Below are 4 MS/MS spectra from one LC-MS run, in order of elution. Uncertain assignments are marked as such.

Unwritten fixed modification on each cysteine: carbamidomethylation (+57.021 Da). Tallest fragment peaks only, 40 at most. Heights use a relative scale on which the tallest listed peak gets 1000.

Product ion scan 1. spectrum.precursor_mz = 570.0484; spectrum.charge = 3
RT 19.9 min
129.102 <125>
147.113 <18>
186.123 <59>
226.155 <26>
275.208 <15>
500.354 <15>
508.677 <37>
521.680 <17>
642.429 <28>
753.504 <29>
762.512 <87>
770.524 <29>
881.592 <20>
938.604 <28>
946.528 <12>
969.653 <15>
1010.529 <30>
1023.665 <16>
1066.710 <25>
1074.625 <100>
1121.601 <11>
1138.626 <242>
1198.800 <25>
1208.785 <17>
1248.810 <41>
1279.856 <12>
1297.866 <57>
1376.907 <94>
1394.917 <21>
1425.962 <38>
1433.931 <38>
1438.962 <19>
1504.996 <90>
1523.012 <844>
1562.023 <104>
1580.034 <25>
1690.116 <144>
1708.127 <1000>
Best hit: GKPKVTKAKKAAPKKK (very strong, 99%)
Molecular formula: C78H146N24O18 | Calculated mass: 1707.1247 Da
Annotation: 129.10 y1-H2O; 147.11 y1; 186.12 b2; 226.16 int. KP; 275.21 y2; 500.35 y4; 642.43 y6; 753.50 y7-NH3; 770.52 y7; 881.59 y8-NH3; 969.65 y9; 1066.71 b10; 1198.80 y11; 1208.79 b12; 1279.86 y12-H2O; 1297.87 y12; 1425.96 y13; 1433.93 b14; 1505.00 y14-H2O; 1523.01 y14; 1562.02 b15; 1708.13 precursor

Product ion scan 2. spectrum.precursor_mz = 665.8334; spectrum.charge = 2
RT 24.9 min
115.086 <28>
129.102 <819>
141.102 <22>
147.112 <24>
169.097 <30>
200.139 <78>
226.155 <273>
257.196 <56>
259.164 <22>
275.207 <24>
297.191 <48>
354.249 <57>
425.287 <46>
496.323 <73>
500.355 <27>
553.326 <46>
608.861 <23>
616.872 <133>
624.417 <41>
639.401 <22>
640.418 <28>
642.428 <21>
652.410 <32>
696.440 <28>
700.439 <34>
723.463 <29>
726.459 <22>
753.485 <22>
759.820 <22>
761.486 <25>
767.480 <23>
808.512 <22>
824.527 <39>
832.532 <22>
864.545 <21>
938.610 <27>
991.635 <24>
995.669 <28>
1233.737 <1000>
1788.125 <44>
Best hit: not identified

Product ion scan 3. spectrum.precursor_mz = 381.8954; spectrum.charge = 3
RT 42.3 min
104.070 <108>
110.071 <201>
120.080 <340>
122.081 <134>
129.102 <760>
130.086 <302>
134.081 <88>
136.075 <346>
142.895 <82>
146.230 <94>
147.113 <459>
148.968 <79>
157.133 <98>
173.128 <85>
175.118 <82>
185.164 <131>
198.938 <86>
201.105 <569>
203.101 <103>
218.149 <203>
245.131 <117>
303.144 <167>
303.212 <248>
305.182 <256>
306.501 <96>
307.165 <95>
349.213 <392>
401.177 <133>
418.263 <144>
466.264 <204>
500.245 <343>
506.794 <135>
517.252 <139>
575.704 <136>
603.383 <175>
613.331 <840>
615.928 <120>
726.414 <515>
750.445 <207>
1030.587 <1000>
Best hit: IVREDLLSAK (very strong, 99%)
Molecular formula: C50H90N14O16 | Calculated mass: 1142.6659 Da
Annotation: 129.10 y1-H2O; 130.09 y1-NH3; 147.11 y1; 185.16 a2; 218.15 y2; 305.18 y3; 307.17 b5^2+; 401.18 int. RED; 418.26 y4; 466.26 y8^2+; 500.25 int. VRED; 506.79 y9-H2O^2+; 613.33 b5; 726.41 b6; 1030.59 y9

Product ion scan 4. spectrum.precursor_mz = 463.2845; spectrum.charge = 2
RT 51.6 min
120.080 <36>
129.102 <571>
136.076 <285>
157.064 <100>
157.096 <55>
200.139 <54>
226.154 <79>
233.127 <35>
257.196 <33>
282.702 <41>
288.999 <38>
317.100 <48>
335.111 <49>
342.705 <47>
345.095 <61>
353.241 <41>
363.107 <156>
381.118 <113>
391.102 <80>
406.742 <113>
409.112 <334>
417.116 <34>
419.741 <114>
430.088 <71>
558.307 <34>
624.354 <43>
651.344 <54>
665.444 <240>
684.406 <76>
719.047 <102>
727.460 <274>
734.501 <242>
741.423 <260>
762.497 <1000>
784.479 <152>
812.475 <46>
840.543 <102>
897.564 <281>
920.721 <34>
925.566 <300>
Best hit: no confident match

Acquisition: The sample material stems from Homo sapiens. Experimental condition: strain: Jurkat; material: cells; health: T-cell acute lymphoblastic leukemia; treatment: lysis with sodium deoxycholate; dose: 0.25% (w/v); extract: HLA class I immunoprecipitation (W6/32); fraction: pooled even fractions. No protease step here; the peptides were measured undigested. Recorded on Orbitrap Fusion Lumos.